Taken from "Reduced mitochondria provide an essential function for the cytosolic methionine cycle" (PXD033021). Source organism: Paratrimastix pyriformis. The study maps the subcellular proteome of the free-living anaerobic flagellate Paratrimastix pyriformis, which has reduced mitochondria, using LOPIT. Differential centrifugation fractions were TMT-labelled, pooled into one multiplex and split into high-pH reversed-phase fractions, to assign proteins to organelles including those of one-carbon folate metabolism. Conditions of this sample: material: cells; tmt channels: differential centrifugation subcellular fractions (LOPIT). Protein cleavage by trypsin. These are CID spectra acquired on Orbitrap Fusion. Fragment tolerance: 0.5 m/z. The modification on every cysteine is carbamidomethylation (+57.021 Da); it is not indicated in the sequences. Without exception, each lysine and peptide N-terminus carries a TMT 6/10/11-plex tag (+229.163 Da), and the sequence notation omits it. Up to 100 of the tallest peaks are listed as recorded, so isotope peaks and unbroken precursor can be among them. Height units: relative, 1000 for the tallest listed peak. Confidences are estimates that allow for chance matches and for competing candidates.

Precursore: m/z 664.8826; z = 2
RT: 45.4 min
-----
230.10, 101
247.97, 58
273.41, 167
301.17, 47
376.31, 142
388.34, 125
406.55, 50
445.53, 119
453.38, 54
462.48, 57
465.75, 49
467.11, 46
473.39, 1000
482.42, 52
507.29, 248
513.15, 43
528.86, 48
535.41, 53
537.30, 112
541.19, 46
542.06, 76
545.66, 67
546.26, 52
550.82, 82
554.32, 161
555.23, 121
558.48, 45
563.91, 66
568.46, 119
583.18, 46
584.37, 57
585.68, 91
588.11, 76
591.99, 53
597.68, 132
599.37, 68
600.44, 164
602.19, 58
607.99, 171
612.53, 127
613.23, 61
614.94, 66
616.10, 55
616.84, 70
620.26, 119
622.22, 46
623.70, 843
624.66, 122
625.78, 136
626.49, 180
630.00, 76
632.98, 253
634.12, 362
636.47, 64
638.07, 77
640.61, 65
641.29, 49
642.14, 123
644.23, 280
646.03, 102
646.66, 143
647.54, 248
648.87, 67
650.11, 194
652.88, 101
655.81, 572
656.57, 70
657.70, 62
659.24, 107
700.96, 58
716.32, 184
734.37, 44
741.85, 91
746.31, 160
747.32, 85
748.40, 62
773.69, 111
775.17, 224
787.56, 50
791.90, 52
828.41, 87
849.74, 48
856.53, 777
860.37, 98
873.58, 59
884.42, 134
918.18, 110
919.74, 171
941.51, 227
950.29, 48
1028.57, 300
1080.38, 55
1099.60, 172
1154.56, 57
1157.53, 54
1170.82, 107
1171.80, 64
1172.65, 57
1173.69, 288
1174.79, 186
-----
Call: ASGPAGGEPK (confident)
Modifications: only the fixed ones | Precursor error: +0.4 ppm | Share of listed intensity explained: 28% | Cleavages seen: 7 of 9 | Protein: AP-3 complex subunit beta (PAPYR_3863, A0ABQ8URH9) | Residues: 254-263 | Species: Paratrimastix pyriformis | Precursor neutral mass: 1327.751 Da | Termini: one end was not made by the enzyme | Residues the ladder does not order: G6-E8
Peak identities: y2 473.39 | b8 856.53 | parent-H2O++ 655.81 | y9 1028.57 | y8 941.51 | y5 716.32 | y1 376.31 | y7 884.42 | b2 388.34 | a8 828.41 | y3-H2O 584.37 | y6 787.56 | b1 301.17